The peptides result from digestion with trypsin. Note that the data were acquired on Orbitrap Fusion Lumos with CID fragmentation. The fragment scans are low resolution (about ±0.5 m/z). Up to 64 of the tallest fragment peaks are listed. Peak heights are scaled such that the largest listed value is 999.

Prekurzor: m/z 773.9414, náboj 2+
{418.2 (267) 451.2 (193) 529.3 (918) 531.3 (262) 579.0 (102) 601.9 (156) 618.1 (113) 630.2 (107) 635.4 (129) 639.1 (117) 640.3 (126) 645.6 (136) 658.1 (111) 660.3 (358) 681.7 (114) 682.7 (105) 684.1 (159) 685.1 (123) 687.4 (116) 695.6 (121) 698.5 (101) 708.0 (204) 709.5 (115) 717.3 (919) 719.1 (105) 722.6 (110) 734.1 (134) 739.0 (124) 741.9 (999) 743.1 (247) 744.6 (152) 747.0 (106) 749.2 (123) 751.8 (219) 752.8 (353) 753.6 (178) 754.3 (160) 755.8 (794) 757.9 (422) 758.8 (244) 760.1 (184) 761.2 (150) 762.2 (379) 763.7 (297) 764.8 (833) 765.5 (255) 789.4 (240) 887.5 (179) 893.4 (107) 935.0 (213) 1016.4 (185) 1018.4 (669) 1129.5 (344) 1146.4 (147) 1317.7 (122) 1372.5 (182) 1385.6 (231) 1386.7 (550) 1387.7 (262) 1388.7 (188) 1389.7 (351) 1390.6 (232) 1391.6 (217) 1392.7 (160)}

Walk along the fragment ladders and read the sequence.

Converting the precursor at m/z 773.9414 (2+) to neutral mass gives 1545.868 Da.

y series, read from the C-terminus, beginning at water plus a proton (19.018):
y? 529.3: +510.3 = a gap, not read here
y? 887.5: +358.2 = a gap, not read here
y? 1016.4: +128.9 = E
y? 1129.5: +113.1 = L/I
End of the y ladder to MH+: 417.4 = L/I with the terminal +304.21

With a proton (1.007) as the starting point, the b ladder from the N-terminus reads:
b1 418.2: +417.2 = L/I with the terminal +304.21
b2 531.3: +113.1 = L/I
b3 660.3: +129.0 = E
b4 789.4: +129.1 = E
b6 1018.4: +229.0 = perhaps D + N, or Q + T (order unknown)
b7 1146.4: +128.0 = Q
b9 1372.5: +226.1 = perhaps E + P, or L/I + L/I (order unknown)
Remaining mass between the last b ion and MH+ - H2O: 156.4 = R

These singly charged ions give only part of the sequence: (+304.21)-LLEE(229.0 Da)Q(226.1 Da)R. L is written for L/I.

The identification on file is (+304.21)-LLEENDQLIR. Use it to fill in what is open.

229.0: ND, 229.070 by calculation
226.1: LI, 226.168 by calculation
Its calculated mass is 1545.869 Da, and the precursor gives 1545.868.

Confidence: confident
Marked peaks:
- 529.3: y4
- 764.8: precursor-H2O++
- 1018.4: b6
- 660.3: b3
- 1129.5: y9
- 418.2: b1
- 531.3: b2
- 789.4: b4
- 1016.4: y8
- 1372.5: b9
- 887.5: y7
- 1146.4: b7